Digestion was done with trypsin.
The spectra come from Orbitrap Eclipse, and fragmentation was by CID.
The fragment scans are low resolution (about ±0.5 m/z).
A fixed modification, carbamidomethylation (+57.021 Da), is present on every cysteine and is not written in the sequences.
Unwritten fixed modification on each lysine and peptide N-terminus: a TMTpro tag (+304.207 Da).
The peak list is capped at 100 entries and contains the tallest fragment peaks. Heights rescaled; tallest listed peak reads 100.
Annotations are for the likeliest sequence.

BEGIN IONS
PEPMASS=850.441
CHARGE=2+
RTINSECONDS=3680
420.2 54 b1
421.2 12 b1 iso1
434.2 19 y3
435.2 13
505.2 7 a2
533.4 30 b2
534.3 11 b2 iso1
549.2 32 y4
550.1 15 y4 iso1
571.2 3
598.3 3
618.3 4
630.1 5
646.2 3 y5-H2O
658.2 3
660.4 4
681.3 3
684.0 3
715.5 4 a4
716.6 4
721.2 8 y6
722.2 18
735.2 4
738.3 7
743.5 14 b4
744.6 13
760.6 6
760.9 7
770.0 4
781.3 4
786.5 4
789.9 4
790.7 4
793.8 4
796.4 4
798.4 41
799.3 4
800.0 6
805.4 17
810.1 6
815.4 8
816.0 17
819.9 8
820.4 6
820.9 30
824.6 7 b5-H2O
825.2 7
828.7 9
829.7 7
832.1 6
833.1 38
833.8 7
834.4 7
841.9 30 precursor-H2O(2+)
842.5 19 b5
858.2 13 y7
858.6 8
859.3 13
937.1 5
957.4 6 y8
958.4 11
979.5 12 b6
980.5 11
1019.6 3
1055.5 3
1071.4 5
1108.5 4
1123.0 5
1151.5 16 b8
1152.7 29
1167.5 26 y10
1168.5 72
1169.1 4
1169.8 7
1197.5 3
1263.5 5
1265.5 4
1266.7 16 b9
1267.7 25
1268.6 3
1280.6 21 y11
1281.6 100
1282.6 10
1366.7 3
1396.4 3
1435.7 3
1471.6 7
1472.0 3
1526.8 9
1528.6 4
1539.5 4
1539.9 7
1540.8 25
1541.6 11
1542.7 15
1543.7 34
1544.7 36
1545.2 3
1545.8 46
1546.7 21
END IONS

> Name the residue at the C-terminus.
Arginine (R).

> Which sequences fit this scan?
1. DLPLVHGDDVCR, probability 0.99

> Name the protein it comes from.
Transcriptional regulatory protein CutR (KY5_5991, A0A291QH18), residues 53 to 64.